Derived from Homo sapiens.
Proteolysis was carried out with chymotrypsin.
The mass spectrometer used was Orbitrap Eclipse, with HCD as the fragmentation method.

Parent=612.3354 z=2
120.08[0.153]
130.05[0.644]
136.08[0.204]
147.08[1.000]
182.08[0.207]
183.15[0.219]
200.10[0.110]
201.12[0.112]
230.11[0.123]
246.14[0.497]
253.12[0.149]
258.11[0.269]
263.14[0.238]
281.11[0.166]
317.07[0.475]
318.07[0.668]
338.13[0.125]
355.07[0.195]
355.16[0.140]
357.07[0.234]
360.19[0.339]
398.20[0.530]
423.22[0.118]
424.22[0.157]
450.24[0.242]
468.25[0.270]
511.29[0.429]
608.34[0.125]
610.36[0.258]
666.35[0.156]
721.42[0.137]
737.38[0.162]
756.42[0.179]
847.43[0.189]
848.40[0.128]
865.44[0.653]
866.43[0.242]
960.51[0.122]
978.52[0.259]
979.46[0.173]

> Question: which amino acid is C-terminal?
Glutamine, written Q.

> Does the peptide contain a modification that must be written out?
No.

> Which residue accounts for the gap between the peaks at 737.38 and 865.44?
A residue mass of 128.06, that of glutamine (Q), matches the observed gap of 128.06.

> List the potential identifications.
QEPIPTAQLVQ (prob. 99%)

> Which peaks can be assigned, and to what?
147.08 is y1 +Q, 246.14 is y2 +V, 756.42 is y7, 258.11 is b2 +QE, 355.16 is b3 +P, 468.25 is b4 +I, 666.35 is b6 +PT, 737.38 is b7 +A, 865.44 is b8 +Q, 978.52 is b9 +L, 130.05 is y1-NH3, 338.13 is b3-NH3, 450.24 is b4-H2O, 847.43 is b8-H2O, 960.51 is b9-H2O, 230.11 is a2, 200.10 is AQ internal, 398.20 is PTAQ internal, 511.29 is PTAQL internal, 608.34 is PIPTAQ internal, 610.36 is PTAQLV internal

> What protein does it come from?
Proteasome subunit alpha type-2 (PSMA2, P25787), residues 102 to 112.

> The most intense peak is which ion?
m/z 147.08: y1, the last residue (Q), charge 1+.

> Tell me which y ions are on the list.
y1, y2 and y7.

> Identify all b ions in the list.
b2, b3, b4, b6, b7, b8 and b9.